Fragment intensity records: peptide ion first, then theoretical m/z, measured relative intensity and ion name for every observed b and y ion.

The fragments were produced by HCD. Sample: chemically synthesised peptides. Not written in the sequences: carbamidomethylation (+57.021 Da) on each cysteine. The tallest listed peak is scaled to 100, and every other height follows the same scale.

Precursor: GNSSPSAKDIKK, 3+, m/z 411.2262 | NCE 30
picco 147.113: 16.0 "y1"
picco 172.072: 16.0 "b2"
picco 194.650: 6.0 "y3++"
picco 275.208: 5.0 "y2"
picco 388.292: 11.0 "y3"
picco 395.245: 7.0 "y7++"
picco 443.771: 100.0 "y8++"
picco 487.287: 15.0 "y9++"
picco 503.319: 7.0 "y4"
picco 530.803: 16.0 "y10++"
picco 631.414: 3.0 "y5"
picco 702.451: 7.0 "y6"
picco 789.483: 13.0 "y7"
picco 886.536: 11.0 "y8"

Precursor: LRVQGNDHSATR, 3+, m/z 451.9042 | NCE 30
picco 175.119: 9.3 "y1"
picco 270.192: 4.7 "b2"
picco 276.167: 4.7 "y2"
picco 286.151: 30.2 "y5++"
picco 343.664: 7.0 "y6++"
picco 347.204: 23.3 "y3"
picco 392.209: 2.3 "b7++"
picco 429.197: 4.7 "y8++"
picco 434.236: 100.0 "y4"
picco 460.738: 18.6 "b8++"
picco 497.319: 7.0 "b4"
picco 504.254: 9.3 "b9++"
picco 542.760: 7.0 "y10++"
picco 554.341: 7.0 "b5"
picco 571.295: 16.3 "y5"
picco 590.297: 2.3 "b11++"
picco 668.384: 11.6 "b6"
picco 783.411: 51.2 "b7"
picco 857.386: 4.7 "y8"

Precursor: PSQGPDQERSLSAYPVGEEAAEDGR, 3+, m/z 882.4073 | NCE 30
picco 175.119: 5.0 "y1"
picco 185.092: 9.0 "b2"
picco 232.140: 71.0 "y2"
picco 313.151: 9.0 "b3"
picco 347.167: 18.0 "y3"
picco 370.172: 6.0 "b4"
picco 476.210: 6.0 "y4"
picco 498.231: 2.0 "b9++"
picco 541.747: 4.0 "b10++"
picco 547.247: 11.0 "y5"
picco 565.260: 58.0 "y11++"
picco 582.252: 6.0 "b6"
picco 598.289: 7.0 "b11++"
picco 618.284: 18.0 "y6"
picco 641.805: 13.0 "b12++"
picco 646.791: 12.0 "y12++"
picco 677.323: 31.0 "b13++"
picco 747.327: 18.0 "y7"
picco 758.855: 28.0 "b14++"
picco 807.381: 13.0 "b15++"
picco 839.353: 1.0 "b8"
picco 856.916: 5.0 "b16++"
picco 876.369: 11.0 "y8"
picco 885.426: 1.0 "b17++"
picco 903.935: 3.0 "y17++"
picco 933.391: 71.0 "y9"
picco 968.456: 2.0 "y18++"
picco 995.454: 3.0 "b9"
picco 1014.469: 2.0 "b19++"
picco 1032.459: 31.0 "y10"
picco 1082.486: 2.0 "b10"
picco 1129.512: 100.0 "y11"
picco 1138.525: 14.0 "y21++"
picco 1167.036: 25.0 "y22++"
picco 1195.570: 4.0 "b11"
picco 1207.541: 2.0 "b23++"
picco 1231.065: 5.0 "y23++"
picco 1274.581: 14.0 "y24++"
picco 1282.602: 2.0 "b12"
picco 1292.575: 7.0 "y12"
picco 1353.639: 13.0 "b13"
picco 1363.612: 3.0 "y13"
picco 1450.645: 2.0 "y14"
picco 1516.703: 23.0 "b14"

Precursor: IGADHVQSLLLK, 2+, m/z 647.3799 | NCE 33
picco 147.113: 97.0 "y1"
picco 171.113: 24.0 "b2"
picco 242.150: 13.0 "b3"
picco 260.197: 87.0 "y2"
picco 357.177: 15.0 "b4"
picco 361.185: 1.0 "b7++"
picco 373.281: 27.0 "y3"
picco 404.701: 9.0 "b8++"
picco 461.243: 16.0 "b9++"
picco 469.295: 47.0 "y8++"
picco 486.365: 6.0 "y4"
picco 494.236: 36.0 "b5"
picco 517.785: 8.0 "b10++"
picco 526.809: 26.0 "y9++"
picco 562.327: 25.0 "y10++"
picco 573.397: 17.0 "y5"
picco 590.838: 100.0 "y11++"
picco 593.304: 46.0 "b6"
picco 701.456: 36.0 "y6"
picco 721.363: 18.0 "b7"
picco 800.524: 37.0 "y7"
picco 808.395: 48.0 "b8"
picco 921.479: 64.0 "b9"
picco 937.583: 19.0 "y8"
picco 1034.563: 67.0 "b10"
picco 1052.610: 7.0 "y9"
picco 1123.647: 3.0 "y10"
picco 1147.647: 14.0 "b11"
picco 1180.668: 7.0 "y11"

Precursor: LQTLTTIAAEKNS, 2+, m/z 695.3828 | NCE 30
picco 242.150: 100.0 "b2"
picco 343.198: 3.0 "b3"
picco 456.282: 7.0 "b4"
picco 477.230: 3.0 "y4"
picco 557.329: 4.0 "b5"
picco 638.841: 1.0 "y12++"
picco 833.436: 14.0 "y8"
picco 842.498: 10.0 "b8"
picco 934.484: 13.0 "y9"
picco 1148.616: 22.0 "y11"

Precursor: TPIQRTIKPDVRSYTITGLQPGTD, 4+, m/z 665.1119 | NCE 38
picco 134.045: 13.0 "y1"
picco 199.108: 7.0 "b2"
picco 235.092: 33.0 "y2"
picco 292.114: 9.0 "y3"
picco 298.679: 2.0 "b5++"
picco 312.192: 2.0 "b3"
picco 349.203: 3.0 "b6++"
picco 389.167: 100.0 "y4"
picco 405.745: 2.0 "b7++"
picco 440.250: 2.0 "b4"
picco 469.793: 5.0 "b8++"
picco 552.646: 3.0 "b14+++"
picco 575.833: 2.0 "b10++"
picco 586.328: 14.0 "b15+++"
picco 596.352: 4.0 "b5"
picco 624.023: 4.0 "b16+++"
picco 657.706: 5.0 "b17+++"
picco 676.713: 10.0 "b18+++"
picco 697.399: 4.0 "b6"
picco 810.483: 6.0 "b7"
picco 820.447: 2.0 "y22+++"
picco 828.465: 4.0 "b14++"
picco 878.989: 17.0 "b15++"
picco 935.531: 11.0 "b16++"
picco 938.578: 9.0 "b8"
picco 986.055: 4.0 "b17++"
picco 1014.565: 63.0 "b18++"
picco 1071.108: 12.0 "b19++"
picco 1150.658: 25.0 "b10"

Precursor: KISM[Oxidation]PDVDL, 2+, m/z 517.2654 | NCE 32
picco 132.102: 100.0 "y1"
picco 238.631: 2.0 "b4++"
picco 242.186: 9.0 "b2"
picco 247.129: 92.0 "y2"
picco 329.218: 9.0 "b3"
picco 344.670: 23.0 "b6++"
picco 346.197: 2.0 "y3"
picco 451.718: 2.0 "b8++"
picco 476.254: 63.0 "b4"
picco 558.277: 17.0 "y5"
picco 573.307: 2.0 "b5"
picco 688.333: 73.0 "b6"
picco 787.402: 36.0 "b7"
picco 902.429: 81.0 "b8"

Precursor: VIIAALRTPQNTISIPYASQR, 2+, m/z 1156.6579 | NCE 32
picco 175.119: 67.9 "y1"
picco 213.160: 31.0 "b2"
picco 303.178: 7.1 "y2"
picco 326.244: 22.6 "b3"
picco 390.210: 14.3 "y3"
picco 397.281: 17.9 "b4"
picco 461.247: 14.3 "y4"
picco 468.318: 35.7 "b5"
picco 581.402: 8.3 "b6"
picco 624.310: 6.0 "y5"
picco 639.880: 6.0 "b12++"
picco 721.363: 100.0 "y6"
picco 737.503: 40.5 "b7"
picco 737.886: 3.6 "y13++"
picco 739.938: 4.8 "b14++"
picco 788.410: 4.8 "y14++"
picco 834.447: 14.3 "y7"
picco 838.551: 23.8 "b8"
picco 866.460: 9.5 "y15++"
picco 921.479: 25.0 "y8"
picco 923.003: 4.8 "y16++"
picco 958.521: 7.1 "y17++"
picco 994.040: 7.1 "y18++"
picco 1034.563: 11.9 "y9"
picco 1050.582: 4.8 "y19++"
picco 1063.662: 3.6 "b10"
picco 1135.611: 47.6 "y10"
picco 1177.705: 4.8 "b11"
picco 1249.654: 13.1 "y11"
picco 1278.753: 7.1 "b12"
picco 1377.712: 3.6 "y12"
picco 1391.837: 11.9 "b13"
picco 1474.765: 72.6 "y13"
picco 1478.869: 9.5 "b14"
picco 1575.812: 35.7 "y14"
picco 1591.953: 64.3 "b15"
picco 1852.069: 3.6 "b17"

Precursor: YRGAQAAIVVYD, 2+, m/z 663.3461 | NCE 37
picco 134.045: 9.0 "y1"
picco 297.108: 51.0 "y2"
picco 320.172: 3.0 "b2"
picco 324.167: 5.0 "b6++"
picco 359.685: 24.0 "b7++"
picco 416.227: 6.0 "b8++"
picco 576.289: 5.0 "b5"
picco 647.326: 11.0 "b6"
picco 718.363: 70.0 "b7"
picco 831.447: 100.0 "b8"
picco 930.516: 63.0 "b9"
picco 1029.584: 28.0 "b10"